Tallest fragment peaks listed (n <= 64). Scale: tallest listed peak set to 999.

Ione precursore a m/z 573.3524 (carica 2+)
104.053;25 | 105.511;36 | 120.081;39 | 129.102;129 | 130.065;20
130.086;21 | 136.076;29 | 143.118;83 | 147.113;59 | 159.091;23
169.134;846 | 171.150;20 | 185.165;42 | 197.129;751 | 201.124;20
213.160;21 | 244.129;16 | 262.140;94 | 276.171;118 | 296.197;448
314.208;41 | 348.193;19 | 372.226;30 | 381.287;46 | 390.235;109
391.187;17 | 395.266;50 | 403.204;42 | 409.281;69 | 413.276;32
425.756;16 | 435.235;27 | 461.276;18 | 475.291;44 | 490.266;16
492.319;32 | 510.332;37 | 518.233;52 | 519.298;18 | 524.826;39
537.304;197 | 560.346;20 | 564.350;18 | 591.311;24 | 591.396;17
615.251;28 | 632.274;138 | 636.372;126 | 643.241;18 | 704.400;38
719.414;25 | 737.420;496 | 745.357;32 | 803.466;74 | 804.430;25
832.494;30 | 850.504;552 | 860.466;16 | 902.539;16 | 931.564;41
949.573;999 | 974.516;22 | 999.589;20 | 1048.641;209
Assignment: PVVITVFKDK
Reliability: 99%
Theoretical neutral mass: 1144.6856 Da
Share of listed intensity explained: 87%
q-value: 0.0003
Organism: Cellulophaga lytica
Termini: one end was not made by the enzyme
Assigned peaks: {"immonium F": 120.08, "y1-H2O": 129.10, "y1-NH3": 130.09, "y1": 147.11, "a2": 169.13, "internal VI-CO": 185.17, "b2": 197.13, "internal TV": 201.12, "internal VI": 213.16, "y2-H2O": 244.13, "y2": 262.14, "internal FK": 276.17, "b3": 296.20, "internal VIT": 314.21, "internal TVF": 348.19, "y3-H2O": 372.23, "a4": 381.29, "y3": 390.24, "b4": 409.28, "internal VVIT": 413.28, "y7++": 425.76, "internal ITVF": 461.28, "y8++": 475.29, "internal VFKD": 490.27, "b5-H2O": 492.32, "b5": 510.33, "y4-H2O": 519.30, "y9++": 524.83, "y4": 537.30, "prec-H2O++": 564.35, "y5": 636.37, "y6-H2O": 719.41, "y6": 737.42, "y7-H2O": 832.49, "y7": 850.50, "y8-H2O": 931.56, "y8": 949.57, "b9": 999.59, "y9": 1048.64}

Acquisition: Species listed for the study: Cellulophaga lytica and Pseudosulfitobacter pseudonitzschiae. Sample conditions: material: cells from agar colonies; medium: RMAR agar (1.2% agar). Protease for the digest: trypsin. Acquired on Orbitrap Exploris 480 with HCD.